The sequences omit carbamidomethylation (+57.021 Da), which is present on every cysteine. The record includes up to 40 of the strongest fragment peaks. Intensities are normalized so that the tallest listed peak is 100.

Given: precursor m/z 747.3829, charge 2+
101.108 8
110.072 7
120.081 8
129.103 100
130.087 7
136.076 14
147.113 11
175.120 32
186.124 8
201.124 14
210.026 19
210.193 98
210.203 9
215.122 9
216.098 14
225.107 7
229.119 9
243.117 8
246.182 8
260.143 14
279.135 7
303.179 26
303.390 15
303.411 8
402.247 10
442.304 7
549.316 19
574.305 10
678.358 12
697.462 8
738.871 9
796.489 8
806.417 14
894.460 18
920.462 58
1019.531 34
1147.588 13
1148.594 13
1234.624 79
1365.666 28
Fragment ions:
175.12 y1
303.18 y2
402.25 y3
549.32 y4
678.36 y5
806.42 y6
920.46 y7
1019.53 y8
1147.59 y9
1234.62 y10
1365.67 y11
260.14 b2
574.31 b5
243.12 b2-NH3
101.11 a1
738.87 prec-NH3++
216.10 internal-SQ
120.08 F immonium
1148.59 y9 isotope
Possible sequences:
1) KMSQVNQEFVQR (prob. 0.99)
Calculated mass: 1492.7456 Da; Precursor mass error: +3.7 ppm; Cleavages seen: 11 of 11; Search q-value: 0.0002; Protein's organism: Drosophila melanogaster; Order taken from the database: none

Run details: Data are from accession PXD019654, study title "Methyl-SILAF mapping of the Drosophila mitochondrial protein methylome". Sample: Drosophila melanogaster. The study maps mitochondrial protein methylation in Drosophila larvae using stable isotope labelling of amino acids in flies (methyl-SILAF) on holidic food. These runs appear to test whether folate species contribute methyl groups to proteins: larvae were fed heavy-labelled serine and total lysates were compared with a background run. The digest was prepared with trypsin. Peptide fragmentation: HCD.